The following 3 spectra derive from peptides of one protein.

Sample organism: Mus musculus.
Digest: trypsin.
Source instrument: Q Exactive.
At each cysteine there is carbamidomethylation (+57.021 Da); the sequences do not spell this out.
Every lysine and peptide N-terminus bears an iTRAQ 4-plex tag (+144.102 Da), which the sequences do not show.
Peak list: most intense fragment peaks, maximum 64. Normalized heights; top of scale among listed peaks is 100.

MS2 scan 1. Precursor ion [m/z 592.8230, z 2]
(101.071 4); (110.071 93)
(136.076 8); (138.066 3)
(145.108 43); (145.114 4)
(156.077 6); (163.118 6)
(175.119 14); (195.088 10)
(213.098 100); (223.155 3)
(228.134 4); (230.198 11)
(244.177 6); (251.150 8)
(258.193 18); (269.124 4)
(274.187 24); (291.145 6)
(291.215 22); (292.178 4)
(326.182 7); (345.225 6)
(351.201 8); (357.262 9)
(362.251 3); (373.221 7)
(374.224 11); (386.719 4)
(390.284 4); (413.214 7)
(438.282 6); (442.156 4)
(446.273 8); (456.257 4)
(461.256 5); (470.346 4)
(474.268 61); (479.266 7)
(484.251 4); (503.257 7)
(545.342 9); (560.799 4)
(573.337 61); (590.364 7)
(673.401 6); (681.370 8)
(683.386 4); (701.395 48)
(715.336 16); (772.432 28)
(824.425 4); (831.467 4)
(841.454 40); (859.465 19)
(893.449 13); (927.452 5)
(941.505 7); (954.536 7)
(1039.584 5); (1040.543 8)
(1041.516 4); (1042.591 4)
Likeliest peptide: LSEVQASLHG - high
Peaks accounted for: 213.098 (y2 +HG); 326.182 (y3 +L); 413.214 (y4 +S); 484.251 (y5 +A); 927.452 (y9); 258.193 (b1 +L); 345.225 (b2 +S); 474.268 (b3 +E); 573.337 (b4 +V); 701.395 (b5 +Q); 772.432 (b6 +A); 859.465 (b7 +S); 195.088 (y2-H2O); 456.257 (b3-H2O); 683.386 (b5-H2O); 841.454 (b7-H2O); 954.536 (b8-H2O); 230.198 (a1); 446.273 (a3); 545.342 (a4); 673.401 (a5); 831.467 (a7); 223.155 (int LH-CO); 228.134 (int VQ); 251.150 (int LH); 101.071 (Q immonium); 110.071 (H immonium); 145.108 (tag ion)

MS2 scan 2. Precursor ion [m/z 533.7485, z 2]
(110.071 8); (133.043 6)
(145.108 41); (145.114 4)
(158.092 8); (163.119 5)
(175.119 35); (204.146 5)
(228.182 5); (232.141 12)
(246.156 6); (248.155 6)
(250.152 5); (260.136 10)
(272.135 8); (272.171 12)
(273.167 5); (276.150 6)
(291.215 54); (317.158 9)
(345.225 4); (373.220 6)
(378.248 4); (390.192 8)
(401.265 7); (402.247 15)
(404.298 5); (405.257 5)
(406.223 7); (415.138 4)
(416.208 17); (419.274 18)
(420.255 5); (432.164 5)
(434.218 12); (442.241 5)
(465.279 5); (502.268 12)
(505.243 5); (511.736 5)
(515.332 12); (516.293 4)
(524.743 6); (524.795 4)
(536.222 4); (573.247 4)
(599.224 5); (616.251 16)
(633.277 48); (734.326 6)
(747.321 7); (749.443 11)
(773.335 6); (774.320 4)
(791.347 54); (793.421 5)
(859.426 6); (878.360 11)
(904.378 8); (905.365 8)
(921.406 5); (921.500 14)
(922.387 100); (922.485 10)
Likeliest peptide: MGTPSCNR - high
Peaks accounted for: 175.119 (y1 +R); 536.222 (y4 +SCN); 633.277 (y5 +P); 734.326 (y6 +T); 791.347 (y7 +G); 276.150 (b1 +M); 434.218 (b3 +GT); 158.092 (y1-NH3); 272.135 (y2-NH3); 432.164 (y3-NH3); 616.251 (y5-NH3); 773.335 (y7-H2O); 774.320 (y7-NH3); 416.208 (b3-H2O); 248.155 (a1); 406.223 (a3); 524.743 (precursor-H2O++); 133.043 (C(cam) immonium); 145.108 (tag ion)

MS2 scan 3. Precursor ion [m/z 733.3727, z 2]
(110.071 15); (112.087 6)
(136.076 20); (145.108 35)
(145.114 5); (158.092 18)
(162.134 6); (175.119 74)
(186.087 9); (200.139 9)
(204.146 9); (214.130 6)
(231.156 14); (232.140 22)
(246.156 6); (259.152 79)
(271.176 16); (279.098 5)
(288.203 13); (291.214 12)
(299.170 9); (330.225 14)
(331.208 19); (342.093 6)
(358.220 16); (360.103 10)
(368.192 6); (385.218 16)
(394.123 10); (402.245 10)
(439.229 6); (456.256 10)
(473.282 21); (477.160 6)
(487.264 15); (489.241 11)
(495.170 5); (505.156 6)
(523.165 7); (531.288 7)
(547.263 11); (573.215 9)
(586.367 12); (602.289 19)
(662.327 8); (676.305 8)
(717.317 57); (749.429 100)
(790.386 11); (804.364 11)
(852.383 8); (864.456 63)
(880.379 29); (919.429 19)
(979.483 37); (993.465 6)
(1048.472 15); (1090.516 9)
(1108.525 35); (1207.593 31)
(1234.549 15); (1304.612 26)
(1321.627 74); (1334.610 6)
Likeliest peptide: NVEDDYIANLR - high
Peaks accounted for: 175.119 (y1 +R); 288.203 (y2 +L); 402.245 (y3 +N); 473.282 (y4 +A); 586.367 (y5 +I); 749.429 (y6 +Y); 864.456 (y7 +D); 979.483 (y8 +D); 1108.525 (y9 +E); 1207.593 (y10 +V); 259.152 (b1 +N); 358.220 (b2 +V); 487.264 (b3 +E); 602.289 (b4 +D); 717.317 (b5 +D); 880.379 (b6 +Y); 993.465 (b7 +I); 158.092 (y1-NH3); 271.176 (y2-NH3); 385.218 (y3-NH3); 456.256 (y4-NH3); 1090.516 (y9-H2O); 231.156 (a1); 330.225 (a2); 852.383 (a6); 186.087 (int AN); 279.098 (int DY); 299.170 (int IAN); 342.093 (int EDD-H2O); 360.103 (int EDD); 394.123 (int DDY); 523.165 (int EDDY); 112.087 (R-NH3 immonium); 136.076 (Y immonium); 145.108 (tag ion)

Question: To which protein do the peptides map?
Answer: DnaJ homolog subfamily B member 12 (Dnajb12, Q9QYI4).

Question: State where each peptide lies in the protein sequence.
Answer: NVEDDYIANLR (317-327), MGTPSCNR (359-366), LSEVQASLHG (367-376).

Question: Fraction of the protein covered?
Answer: 29/376 residues (8%).